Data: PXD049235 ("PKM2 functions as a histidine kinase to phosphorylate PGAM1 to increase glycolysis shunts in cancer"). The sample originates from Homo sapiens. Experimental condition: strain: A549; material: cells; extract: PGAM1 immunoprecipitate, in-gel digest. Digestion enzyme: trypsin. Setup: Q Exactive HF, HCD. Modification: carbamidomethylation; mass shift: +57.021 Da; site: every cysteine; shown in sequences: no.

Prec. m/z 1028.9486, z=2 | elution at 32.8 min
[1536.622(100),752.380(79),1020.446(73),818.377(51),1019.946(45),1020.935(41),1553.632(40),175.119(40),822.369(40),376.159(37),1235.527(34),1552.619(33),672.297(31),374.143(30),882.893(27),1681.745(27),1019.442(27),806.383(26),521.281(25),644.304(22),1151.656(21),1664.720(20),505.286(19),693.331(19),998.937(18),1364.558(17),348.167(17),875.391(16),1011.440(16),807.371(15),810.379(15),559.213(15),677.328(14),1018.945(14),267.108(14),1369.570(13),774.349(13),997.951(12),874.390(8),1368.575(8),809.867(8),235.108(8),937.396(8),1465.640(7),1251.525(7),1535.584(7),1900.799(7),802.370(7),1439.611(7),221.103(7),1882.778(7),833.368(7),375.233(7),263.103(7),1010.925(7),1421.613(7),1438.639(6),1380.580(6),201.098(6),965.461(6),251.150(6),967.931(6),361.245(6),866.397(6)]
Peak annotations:
y1: 175.12
y3: 521.28
y5: 693.33
y6: 822.37
y7: 937.40
y12++: 818.38
y13++: 882.89
b4: 559.21
b5: 672.30
b9: 1235.53
b10: 1364.56
b12: 1536.62
b13: 1664.72
b14: 1882.78
y2-NH3: 376.16
y10-NH3: 1368.58
y12-NH3++: 809.87
y13-NH3++: 874.39
a5: 644.30
prec-H2O++: 1019.95
prec-NH3++: 1020.45
internal HL: 251.15
internal EH: 267.11
y10-NH3 isotope: 1369.57
Call: YEEHLYERDEGDKW(diox)R
Conf.: 90%
Other contenders: n/a
Mods: dioxidation on W14 | Formula: C89H125N25O32 | Precursor error: -4.7 ppm | Intensity explained: 51% | Cleavages seen: 10 of 14 | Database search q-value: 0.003 | Source protein: Glutathione S-transferase class-mu 26 kDa isozyme (P08515) | Residues whose order the peaks leave open: Y1-E2, Y6-R8, G11-D12